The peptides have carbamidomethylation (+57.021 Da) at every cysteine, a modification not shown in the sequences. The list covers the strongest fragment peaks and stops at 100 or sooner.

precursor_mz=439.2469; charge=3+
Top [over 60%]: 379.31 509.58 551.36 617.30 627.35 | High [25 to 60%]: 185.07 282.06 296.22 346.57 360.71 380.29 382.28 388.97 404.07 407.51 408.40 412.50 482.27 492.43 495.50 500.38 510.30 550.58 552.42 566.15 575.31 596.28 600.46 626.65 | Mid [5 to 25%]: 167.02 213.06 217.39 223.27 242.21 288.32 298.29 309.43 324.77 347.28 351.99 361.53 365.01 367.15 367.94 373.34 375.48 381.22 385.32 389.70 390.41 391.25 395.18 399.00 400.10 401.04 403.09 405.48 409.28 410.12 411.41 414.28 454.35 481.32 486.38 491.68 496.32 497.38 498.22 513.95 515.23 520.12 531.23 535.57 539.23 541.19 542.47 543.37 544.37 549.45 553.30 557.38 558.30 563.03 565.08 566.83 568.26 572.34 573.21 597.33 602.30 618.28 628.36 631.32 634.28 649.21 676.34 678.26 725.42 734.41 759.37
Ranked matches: {"R[+10.0083]R[+10.0083]EEEGIQLR[+10.0083]": "more likely than not, 65%", "R[+10.0083]R[+10.0083]EEEGLQLR[+10.0083]": "less likely, 30%"}
I/L variants: identical fragment masses.
Ions assigned for the first candidate: y1 = 185.07; y2 = 298.29; y4 = 539.23; y5 = 596.28; y6 = 725.42; y8^2 = 492.43; y9^2 = 575.31; b4^2 = 296.22; b5^2 = 360.71; b8^2 = 509.58; y5 isotope = 597.33

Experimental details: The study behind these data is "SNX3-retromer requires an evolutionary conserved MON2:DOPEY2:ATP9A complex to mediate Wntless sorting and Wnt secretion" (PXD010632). Species sampled: Homo sapiens. Recorded for this sample: strain: RPE-1; material: cell lysate; extract: GFP nanotrap immunoprecipitation; silac channels: GFP (light), GFP-SNX3 (medium), GFP-SNX12 (heavy). The digest was prepared with trypsin. Tandem mass spectra were obtained on LTQ Orbitrap Velos by means of CID fragmentation. Low-resolution MS/MS; allow 0.5 m/z on fragment masses.